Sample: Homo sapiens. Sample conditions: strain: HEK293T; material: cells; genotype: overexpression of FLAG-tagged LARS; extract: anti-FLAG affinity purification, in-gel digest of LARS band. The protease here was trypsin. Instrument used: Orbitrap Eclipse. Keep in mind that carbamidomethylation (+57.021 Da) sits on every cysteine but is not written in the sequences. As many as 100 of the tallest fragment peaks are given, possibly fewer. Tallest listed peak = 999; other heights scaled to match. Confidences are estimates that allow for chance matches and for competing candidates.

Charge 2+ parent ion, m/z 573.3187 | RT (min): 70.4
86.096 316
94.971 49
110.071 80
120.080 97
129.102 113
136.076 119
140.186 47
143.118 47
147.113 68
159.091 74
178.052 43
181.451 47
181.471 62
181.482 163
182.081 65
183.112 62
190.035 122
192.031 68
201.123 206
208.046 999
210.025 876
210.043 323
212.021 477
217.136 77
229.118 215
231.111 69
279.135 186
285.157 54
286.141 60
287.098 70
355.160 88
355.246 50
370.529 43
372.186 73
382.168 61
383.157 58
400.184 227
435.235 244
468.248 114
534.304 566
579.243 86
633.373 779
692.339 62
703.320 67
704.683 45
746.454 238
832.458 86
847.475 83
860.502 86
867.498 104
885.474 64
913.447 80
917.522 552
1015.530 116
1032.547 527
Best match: IDGNLVVRPY
ID confidence: 99%
Could also be: -
Molecular formula: C52H84N14O15
Calculated mass: 1144.6241 Da
Error: -1.1 ppm
Share of listed intensity explained: 51%
Backbone bonds with an ion: 9 of 9
Species: Homo sapiens
Specificity: one end was not made by the enzyme
Fragment ions:
mz,ion
182.081,y1
279.135,y2
435.235,y3
534.304,y4
633.373,y5
746.454,y6
860.502,y7
917.522,y8
1032.547,y9
229.118,b2
286.141,b3
400.184,b4
867.498,b8
1015.530,y9-NH3
382.168,b4-H2O
383.157,b4-NH3
201.123,a2
372.186,a4
285.157,GNL internal
287.098,DGN internal
355.246,VVR internal
86.096,L/I immonium
136.076,Y immonium